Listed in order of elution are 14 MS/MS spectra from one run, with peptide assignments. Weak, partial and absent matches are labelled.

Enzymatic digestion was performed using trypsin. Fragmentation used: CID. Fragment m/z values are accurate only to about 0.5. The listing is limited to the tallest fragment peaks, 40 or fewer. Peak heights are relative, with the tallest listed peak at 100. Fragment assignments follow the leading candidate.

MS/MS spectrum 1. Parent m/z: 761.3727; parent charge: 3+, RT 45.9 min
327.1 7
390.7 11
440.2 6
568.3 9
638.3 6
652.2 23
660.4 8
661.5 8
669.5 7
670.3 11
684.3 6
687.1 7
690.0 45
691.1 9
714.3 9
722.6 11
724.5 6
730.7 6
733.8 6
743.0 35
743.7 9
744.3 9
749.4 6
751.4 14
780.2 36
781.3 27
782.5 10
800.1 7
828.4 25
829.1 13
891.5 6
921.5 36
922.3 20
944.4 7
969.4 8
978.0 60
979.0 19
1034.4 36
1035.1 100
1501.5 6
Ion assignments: 684.3 = y6, 944.4 = y8 +YP, 743.0 = y13^2, 800.1 = y14^2 +N, 828.4 = y15^2 +G, 921.5 = y16^2 +W, 978.0 = y17^2 +I, 1034.4 = y18^2 +I, 690.0 = y18^3, 327.1 = b3 +NVI, 440.2 = b4 +I, 669.5 = b12^2, 733.8 = y13-H2O^2, 660.4 = b12-H2O^2
Sequence: NVIIWGNHSSTQYPDVN[Deamidated]HAK with an M+1 precursor
Assignment confidence: strong
Modifications: deamidation on N17
Explained intensity: 42%
Precursor neutral mass: 2281.096 Da (M+1 peak)

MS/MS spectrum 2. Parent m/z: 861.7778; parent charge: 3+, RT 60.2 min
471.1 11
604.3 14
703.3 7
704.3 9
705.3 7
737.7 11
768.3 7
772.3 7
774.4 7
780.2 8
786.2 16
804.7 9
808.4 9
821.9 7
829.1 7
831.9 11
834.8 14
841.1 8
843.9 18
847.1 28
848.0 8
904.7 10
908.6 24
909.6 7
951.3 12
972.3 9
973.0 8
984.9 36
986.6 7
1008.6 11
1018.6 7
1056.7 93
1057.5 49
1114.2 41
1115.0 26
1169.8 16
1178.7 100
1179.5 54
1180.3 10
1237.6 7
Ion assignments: 604.3 = y6, 703.3 = y7 +V, 774.4 = y8 +A, 821.9 = y17^2, 908.6 = y19^2 +SS, 1056.7 = y22^2 +PAQ, 1114.2 = y23^2 +D, 1178.7 = y24^2 +E, 786.2 = y24^3, 471.1 = b4, 904.7 = b18^2, 1018.6 = b21^2 +AVG, 972.3 = y20^2 or y10
Sequence: IIEDPAQSSGFHPSGSVVAVGTLTGR with an M+1 precursor
Assignment confidence: strong
Modifications: none
Explained intensity: 46%
Precursor neutral mass: 2582.312 Da (M+1 peak)

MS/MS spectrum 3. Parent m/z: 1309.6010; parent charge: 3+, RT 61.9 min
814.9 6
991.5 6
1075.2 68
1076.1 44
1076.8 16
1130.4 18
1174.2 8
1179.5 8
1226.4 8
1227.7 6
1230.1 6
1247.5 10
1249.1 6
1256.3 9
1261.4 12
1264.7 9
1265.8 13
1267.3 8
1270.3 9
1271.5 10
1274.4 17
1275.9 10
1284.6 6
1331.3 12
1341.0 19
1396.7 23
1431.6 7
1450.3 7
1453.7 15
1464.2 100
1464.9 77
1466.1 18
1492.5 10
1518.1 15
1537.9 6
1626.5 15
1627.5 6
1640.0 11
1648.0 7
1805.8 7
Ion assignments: 1247.5 = y11, 1805.8 = y17, 1396.7 = b24^2, 1453.7 = b25^2 +L, 1331.3 = b23-H2O^2
Sequence: RAAC[Carbamidomethyl]EQLHQQQQQQQEETTAATLLLQGEEEGEED with an M+1 precursor
Assignment confidence: very weak
Precursor neutral mass: 3925.781 Da (M+1 peak)

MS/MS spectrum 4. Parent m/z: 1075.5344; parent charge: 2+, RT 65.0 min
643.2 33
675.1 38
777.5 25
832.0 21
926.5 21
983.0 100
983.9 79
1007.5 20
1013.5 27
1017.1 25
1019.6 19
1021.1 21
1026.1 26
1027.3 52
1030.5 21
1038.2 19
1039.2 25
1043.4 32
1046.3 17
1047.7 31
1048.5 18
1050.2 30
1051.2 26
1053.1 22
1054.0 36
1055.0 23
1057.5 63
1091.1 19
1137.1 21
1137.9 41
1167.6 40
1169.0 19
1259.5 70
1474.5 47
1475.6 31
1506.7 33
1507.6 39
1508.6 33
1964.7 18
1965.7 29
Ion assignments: no assignments
Sequence: no confident match
Precursor neutral mass: 2149.054 Da

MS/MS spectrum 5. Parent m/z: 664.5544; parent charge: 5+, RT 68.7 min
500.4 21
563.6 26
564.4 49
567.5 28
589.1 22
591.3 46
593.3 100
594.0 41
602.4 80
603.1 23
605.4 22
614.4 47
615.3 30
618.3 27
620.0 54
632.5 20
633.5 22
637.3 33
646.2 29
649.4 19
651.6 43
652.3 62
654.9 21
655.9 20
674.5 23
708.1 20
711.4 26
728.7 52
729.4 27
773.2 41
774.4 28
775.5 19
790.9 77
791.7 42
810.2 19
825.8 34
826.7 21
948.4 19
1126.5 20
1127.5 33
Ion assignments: 773.2 = y7, 674.5 = y14^2, 810.2 = y17^2 +ASI, 591.3 = b17^3, 825.8 = b25^3
Sequence: IVVHMAHALKPGEFGLASIC[Carbamidomethyl]N[Deamidated]GGGGASALLIEK
Assignment confidence: weak
Precursor neutral mass: 3317.736 Da

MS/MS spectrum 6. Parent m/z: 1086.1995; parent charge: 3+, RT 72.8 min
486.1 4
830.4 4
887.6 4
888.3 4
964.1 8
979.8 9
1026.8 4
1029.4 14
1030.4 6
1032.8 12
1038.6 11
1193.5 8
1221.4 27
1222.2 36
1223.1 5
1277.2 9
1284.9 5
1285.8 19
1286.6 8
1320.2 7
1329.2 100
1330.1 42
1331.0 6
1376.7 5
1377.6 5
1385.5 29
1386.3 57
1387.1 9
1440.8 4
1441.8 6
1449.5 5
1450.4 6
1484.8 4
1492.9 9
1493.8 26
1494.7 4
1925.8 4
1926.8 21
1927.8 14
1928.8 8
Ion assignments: 830.4 = y15^2, 888.3 = y16^2 +D, 979.8 = y18^2 +AI, 1029.4 = y19^2 +V, 1193.5 = y22^2 +DLV, 1221.4 = y23^2 +G, 1285.8 = y24^2 +Q, 1329.2 = y25^2 +S, 1385.5 = y26^2 +L, 1449.5 = y27^2 +Q, 1492.9 = y28^2 +S, 1038.6 = y29^3 +Q, 486.1 = b5, 1277.2 = b25^2, 1320.2 = y25-H2O^2, 1376.7 = y26-H2O^2, 1440.8 = y27-H2O^2
Sequence: AAQSQLSQGDLVVAIDGVNTDTMTHLEAQ[Deamidated]NK with an M+1 precursor
Assignment confidence: moderate
Precursor neutral mass: 3255.577 Da (M+1 peak)

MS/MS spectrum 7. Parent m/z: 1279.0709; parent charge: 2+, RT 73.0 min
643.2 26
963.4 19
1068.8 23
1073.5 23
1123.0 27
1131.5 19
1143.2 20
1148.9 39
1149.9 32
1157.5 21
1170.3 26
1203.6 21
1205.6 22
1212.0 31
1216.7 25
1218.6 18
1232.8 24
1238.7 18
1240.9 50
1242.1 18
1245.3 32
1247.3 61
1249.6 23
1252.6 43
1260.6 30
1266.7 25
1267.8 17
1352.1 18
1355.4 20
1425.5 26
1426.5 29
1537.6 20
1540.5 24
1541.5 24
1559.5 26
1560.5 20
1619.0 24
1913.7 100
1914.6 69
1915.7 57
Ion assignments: 1425.5 = y13, 1540.5 = y14 +D, 1913.7 = y17 +PEF, 643.2 = b6, 1559.5 = b14, 1205.6 = b22^2, 1240.9 = y22-H2O^2, 1426.5 = b13-H2O, 1560.5 = b14+i, 1914.6 = y17+i
Sequence: GSVHDFPEFDANQDAEALYTAMK with an M+1 precursor
Assignment confidence: weak
Competing matches: GSVHDFPEFDAN[Deamidated]QDAEALYTAMK (very weak); GSVHDFPEFDANQ[Deamidated]DAEALYTAMK (very weak)
Precursor neutral mass: 2556.127 Da (M+1 peak)

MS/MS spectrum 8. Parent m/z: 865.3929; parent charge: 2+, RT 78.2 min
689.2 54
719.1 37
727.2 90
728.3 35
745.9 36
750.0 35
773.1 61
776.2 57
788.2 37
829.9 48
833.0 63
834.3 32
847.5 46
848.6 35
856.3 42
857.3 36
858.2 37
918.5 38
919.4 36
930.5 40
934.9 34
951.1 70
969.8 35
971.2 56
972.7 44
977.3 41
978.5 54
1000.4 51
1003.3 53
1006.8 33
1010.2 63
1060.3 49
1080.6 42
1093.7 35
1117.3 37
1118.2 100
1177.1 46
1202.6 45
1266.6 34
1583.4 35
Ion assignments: 727.2 = y7, 858.2 = y8 +M, 971.2 = y9 +I, 1003.3 = b9, 1060.3 = b10 +G, 1117.3 = b11 +G, 856.3 = parent-H2O^2, 728.3 = y7+i
Sequence: VADECIQIMGGMGFMK
Assignment confidence: moderate
Precursor neutral mass: 1728.771 Da

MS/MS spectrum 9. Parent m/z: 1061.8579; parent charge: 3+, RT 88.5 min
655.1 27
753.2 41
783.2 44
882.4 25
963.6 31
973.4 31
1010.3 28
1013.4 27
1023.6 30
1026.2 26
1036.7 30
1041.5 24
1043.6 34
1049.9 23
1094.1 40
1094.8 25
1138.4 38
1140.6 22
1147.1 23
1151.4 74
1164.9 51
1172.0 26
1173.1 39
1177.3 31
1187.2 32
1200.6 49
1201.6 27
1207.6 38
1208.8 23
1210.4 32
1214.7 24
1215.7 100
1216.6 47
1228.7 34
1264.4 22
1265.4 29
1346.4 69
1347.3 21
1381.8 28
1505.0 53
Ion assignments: 655.1 = y5, 783.2 = y6 +Q, 882.4 = y7 +V, 1010.3 = y8 +Q, 1138.4 = y9 +Q, 1215.7 = y21^2, 1265.4 = y22^2 +V, 753.2 = b7, 1177.3 = b11, 973.4 = b18^2, 1151.4 = b21^2 +VQQ, 1200.6 = b22^2 +V, 1264.4 = b23^2 +Q, 1346.4 = b24^2 +Y, 1381.8 = b25^2 +A, 1505.0 = b27^2 +M[Oxidation]V
Sequence: THTQDAVPLTLGQEFSGYVQQVQYAM[Oxidation]VR with an M+1 precursor
Assignment confidence: strong
Modifications: oxidation on M26
Explained intensity: 49%
Precursor neutral mass: 3182.552 Da (M+1 peak)

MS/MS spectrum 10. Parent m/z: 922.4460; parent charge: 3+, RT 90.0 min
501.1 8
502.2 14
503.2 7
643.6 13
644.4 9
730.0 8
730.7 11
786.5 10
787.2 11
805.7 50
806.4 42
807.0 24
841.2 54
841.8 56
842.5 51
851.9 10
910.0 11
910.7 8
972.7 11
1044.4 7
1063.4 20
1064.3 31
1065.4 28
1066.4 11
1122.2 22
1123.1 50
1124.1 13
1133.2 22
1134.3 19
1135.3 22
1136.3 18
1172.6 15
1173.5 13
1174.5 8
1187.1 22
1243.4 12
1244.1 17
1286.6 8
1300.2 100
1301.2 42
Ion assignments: no assignments
Sequence: no peptide assigned
Precursor neutral mass: 2764.316 Da

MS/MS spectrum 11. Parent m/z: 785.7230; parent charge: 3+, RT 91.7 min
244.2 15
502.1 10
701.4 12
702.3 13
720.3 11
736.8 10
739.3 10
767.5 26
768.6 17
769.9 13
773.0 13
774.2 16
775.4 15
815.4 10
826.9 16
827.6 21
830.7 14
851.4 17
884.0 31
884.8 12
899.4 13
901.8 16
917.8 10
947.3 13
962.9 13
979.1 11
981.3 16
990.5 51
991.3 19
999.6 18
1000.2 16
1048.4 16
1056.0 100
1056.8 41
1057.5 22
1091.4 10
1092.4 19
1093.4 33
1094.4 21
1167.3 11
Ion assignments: 244.2 = y2 +PK, 701.4 = y7, 720.3 = y13^2, 962.9 = y18^2, 1092.4 = y20^2 +MQ, 827.6 = b15^2, 884.0 = b16^2 +I, 999.6 = b19^2 +SSG, 1056.0 = b20^2 +L, 899.4 = b9-NH3, 990.5 = b19-H2O^2
Sequence: VAMQDATAQMAM[Oxidation]LQFISSGLPK with an M+1 precursor
Assignment confidence: weak
Precursor neutral mass: 2354.147 Da (M+1 peak)

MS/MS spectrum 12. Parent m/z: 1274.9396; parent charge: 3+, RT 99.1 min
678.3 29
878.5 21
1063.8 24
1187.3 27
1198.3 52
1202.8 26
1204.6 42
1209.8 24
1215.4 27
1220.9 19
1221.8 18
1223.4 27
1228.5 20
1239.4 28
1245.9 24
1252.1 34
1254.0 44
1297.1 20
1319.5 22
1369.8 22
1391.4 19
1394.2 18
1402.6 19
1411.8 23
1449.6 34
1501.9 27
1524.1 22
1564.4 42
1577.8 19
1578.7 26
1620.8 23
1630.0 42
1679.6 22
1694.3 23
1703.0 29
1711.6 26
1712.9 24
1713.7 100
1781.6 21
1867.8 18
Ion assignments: 678.3 = y6, 878.5 = y8 +TV, 1204.6 = y10 +YY, 1449.6 = y12 +MN, 1578.7 = y13 +E, 1679.6 = y14 +T, 1867.8 = y16 +GM, 1712.9 = y30^2, 1187.3 = b21^2, 1252.1 = b22^2 +M, 1391.4 = b24^2 +NY, 1703.0 = b29^2
Sequence: NPWPNVDAHSGVLLQYYGMTEMNYYTVLFGVSR with an M+1 precursor
Assignment confidence: weak
Competing matches: NPWPN[Deamidated]VDAHSGVLLQYYGMTEMNYYTVLFGVSR (very weak); N[Deamidated]PWPNVDAHSGVLLQYYGMTEMNYYTVLFGVSR (very weak); NPWPNVDAHSGVLLQ[Deamidated]YYGMTEMNYYTVLFGVSR (very weak)
Precursor neutral mass: 3821.797 Da (M+1 peak)

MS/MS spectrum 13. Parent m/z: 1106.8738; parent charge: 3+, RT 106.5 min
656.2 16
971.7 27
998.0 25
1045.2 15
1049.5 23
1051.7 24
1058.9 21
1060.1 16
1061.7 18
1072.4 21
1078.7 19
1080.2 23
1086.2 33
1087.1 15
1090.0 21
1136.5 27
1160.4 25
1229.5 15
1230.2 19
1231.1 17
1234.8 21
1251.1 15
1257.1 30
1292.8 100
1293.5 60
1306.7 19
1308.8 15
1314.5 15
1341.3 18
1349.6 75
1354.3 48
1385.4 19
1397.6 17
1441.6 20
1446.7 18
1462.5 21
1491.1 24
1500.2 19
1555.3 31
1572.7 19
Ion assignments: 971.7 = y16^2, 1078.7 = y18^2 +TL, 1136.5 = y19^2 +D, 1257.1 = y21^2 +EL, 1292.8 = y22^2 +A, 1349.6 = y23^2 +I, 1049.5 = y27^3, 1572.7 = b28^2
Sequence: TAFDDAIAELDTLNEDSYKDSTLIM[Oxidation]QLLR with an M+1 precursor
Assignment confidence: moderate
Precursor neutral mass: 3317.600 Da (M+1 peak)

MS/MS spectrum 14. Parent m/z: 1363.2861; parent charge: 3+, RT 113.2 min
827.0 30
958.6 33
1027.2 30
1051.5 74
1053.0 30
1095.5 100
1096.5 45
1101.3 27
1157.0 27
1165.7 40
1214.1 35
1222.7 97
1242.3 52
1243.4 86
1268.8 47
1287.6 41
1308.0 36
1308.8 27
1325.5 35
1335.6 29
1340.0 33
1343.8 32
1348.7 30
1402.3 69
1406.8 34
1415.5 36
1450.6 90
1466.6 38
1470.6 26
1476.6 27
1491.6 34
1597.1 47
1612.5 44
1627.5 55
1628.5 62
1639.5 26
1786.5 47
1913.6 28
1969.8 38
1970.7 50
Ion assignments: 1095.5 = y9, 1242.3 = y10 +F, 1470.6 = y12 +ID, 1628.5 = y14 +GT, 1051.5 = y19^2, 1101.3 = y20^2 +V, 1165.7 = y21^2 +E, 1222.7 = y22^2 +N, 827.0 = b8, 1027.2 = b10 +AE, 1157.0 = y21-NH3^2 or y21-H2O^2, 1096.5 = y9+i
Sequence: SLGQNPTEAELQDM[Oxidation]INEVDADGN[Deamidated]GTIDFPEFLTMMAR with an M+1 precursor
Assignment confidence: strong
Modifications: oxidation on M14 and deamidation on N23
Explained intensity: 35%
Precursor neutral mass: 4086.836 Da (M+1 peak)